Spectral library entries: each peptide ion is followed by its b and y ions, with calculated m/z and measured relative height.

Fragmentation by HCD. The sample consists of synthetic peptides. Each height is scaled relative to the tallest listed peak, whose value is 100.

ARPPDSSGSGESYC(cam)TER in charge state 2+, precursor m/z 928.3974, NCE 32
175.119   21 (y1), 228.146   32 (b2), 537.278   43 (b5), 766.302   7 (y14(2+)),
814.828   100 (y15(2+)), 815.335   30 (y6), 1041.460   13 (b11), 1128.492   8 (b12),
1145.453   6 (y10), 1319.517   53 (y12), 1434.544   9 (y13), 1451.586   6 (b14),
1628.649   53 (y15), 1681.676   10 (b16)

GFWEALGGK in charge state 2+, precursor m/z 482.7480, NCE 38
147.113   56 (y1), 204.134   35 (y2), 205.097   20 (b2), 261.156   100 (y3),
374.240   63 (y4), 445.277   82 (y5), 574.320   92 (y6), 760.399   77 (y7)

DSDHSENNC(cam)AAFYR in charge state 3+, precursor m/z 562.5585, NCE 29
175.119   10 (y1), 203.066   3 (b2), 243.129   1 (y3(2+)), 278.648   2 (y4(2+)),
338.182   15 (y2), 393.138   2 (b7(2+)), 394.181   2 (y6(2+)), 450.160   19 (b8(2+)),
455.152   5 (b4), 485.251   43 (y3), 530.175   9 (b9(2+)), 542.184   3 (b5),
556.288   100 (y4), 627.325   68 (y5), 671.227   8 (b6), 785.270   15 (b7),
787.356   13 (y6), 899.313   15 (b8), 1059.343   1 (b9)

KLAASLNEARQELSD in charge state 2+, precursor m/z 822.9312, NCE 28
134.045   1 (y1), 221.077   12 (y2), 242.186   21 (b2), 313.223   20 (b3),
334.161   5 (y3), 384.261   23 (b4), 463.203   2 (y4), 471.293   10 (b5),
527.804   4 (b10(2+)), 584.377   16 (b6), 591.262   3 (y5), 591.833   6 (b11(2+)),
631.305   1 (y11(2+)), 656.354   61 (b12(2+)), 698.420   6 (b7), 712.896   100 (b13(2+)),
747.363   15 (y6), 756.412   56 (b14(2+)), 758.884   4 (y14(2+)), 818.400   28 (y7),
827.462   12 (b8), 898.499   5 (b9), 947.443   15 (y8), 1054.600   5 (b10),
1061.486   35 (y9), 1174.570   19 (y10), 1182.659   2 (b11), 1261.602   34 (y11),
1311.702   3 (b12), 1332.639   22 (y12), 1403.676   29 (y13), 1424.786   1 (b13),
1516.760   4 (y14)

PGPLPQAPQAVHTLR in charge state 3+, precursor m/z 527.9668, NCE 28
155.081   18 (b2), 175.119   6 (y1), 252.134   7 (b3), 263.658   2 (y4(2+)),
313.193   2 (y5(2+)), 348.711   2 (y6(2+)), 365.218   20 (b4), 389.251   5 (y3),
461.267   21 (y8(2+)), 462.271   5 (b5), 496.785   8 (y9(2+)), 526.310   10 (y4),
560.815   3 (y10(2+)), 609.341   100 (y11(2+)), 625.378   4 (y5), 661.367   12 (b7),
665.883   6 (y12(2+)), 696.415   6 (y6), 714.410   8 (y13(2+)), 742.920   10 (y14(2+)),
921.526   15 (y8), 957.515   4 (b10), 992.564   4 (y9)

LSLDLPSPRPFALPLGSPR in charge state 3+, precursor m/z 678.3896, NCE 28
175.119   1 (y1), 201.123   10 (b2), 313.685   7 (y6(2+)), 314.207   1 (b3),
370.227   1 (y7(2+)), 416.225   2 (y4), 429.234   15 (b4), 529.309   1 (y5),
542.318   5 (b5), 626.362   8 (y6), 647.861   1 (b12(2+)), 654.383   3 (y12(2+)),
697.899   3 (y13(2+)), 704.403   1 (b13(2+)), 746.425   100 (y14(2+)), 802.967   16 (y15(2+)),
860.481   21 (y16(2+)), 917.023   15 (y17(2+)), 960.539   13 (y18(2+)), 1054.604   1 (y10),
1294.715   1 (b12), 1407.799   1 (b13)

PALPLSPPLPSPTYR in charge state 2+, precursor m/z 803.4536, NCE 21
169.097   38 (b2), 175.119   9 (y1), 282.181   79 (b3), 379.234   6 (b4),
492.318   11 (b5), 514.282   33 (y9(2+)), 557.798   11 (y10(2+)), 579.350   87 (b6),
662.867   73 (y12(2+)), 719.409   28 (y13(2+)), 720.367   21 (y6), 1027.557   100 (y9),
1114.589   15 (y10), 1324.726   53 (y12)